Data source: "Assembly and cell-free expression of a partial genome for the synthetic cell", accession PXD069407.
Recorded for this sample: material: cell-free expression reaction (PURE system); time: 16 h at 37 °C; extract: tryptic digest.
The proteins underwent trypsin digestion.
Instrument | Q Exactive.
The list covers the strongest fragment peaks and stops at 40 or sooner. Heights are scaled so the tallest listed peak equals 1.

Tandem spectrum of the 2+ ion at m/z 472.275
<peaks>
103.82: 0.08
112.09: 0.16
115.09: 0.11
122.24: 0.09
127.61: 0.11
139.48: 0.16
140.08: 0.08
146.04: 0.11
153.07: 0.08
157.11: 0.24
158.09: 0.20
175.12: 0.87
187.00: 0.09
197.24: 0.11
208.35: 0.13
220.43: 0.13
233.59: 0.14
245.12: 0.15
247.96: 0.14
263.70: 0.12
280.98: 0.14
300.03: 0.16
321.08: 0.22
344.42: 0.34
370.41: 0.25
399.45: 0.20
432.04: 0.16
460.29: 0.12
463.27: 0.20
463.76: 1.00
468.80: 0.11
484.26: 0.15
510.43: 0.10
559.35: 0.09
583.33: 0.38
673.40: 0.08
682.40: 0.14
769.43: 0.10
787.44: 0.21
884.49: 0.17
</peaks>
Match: RNNVVVSR
Conf.: very high, 99%
Mods: none
Share of listed intensity explained: 54%
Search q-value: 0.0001
Source protein: Small ribosomal subunit protein bS1 (rpsA, P0AG69)
Position in protein: 163-170
Neutral mass: 942.535 Da
Order not fixed by the main ion series: none
Peak assignments:
y1 175.12
y4 460.29
y5 559.35
y6 673.40
y7 787.44
b4 484.26
b5 583.33
b6 682.40
b7 769.43
y1-H2O 157.11
y1-NH3 158.09
y2-NH3 245.12
prec-H2O^2 463.27
prec-NH3^2 463.76
R-NH3 immonium 112.09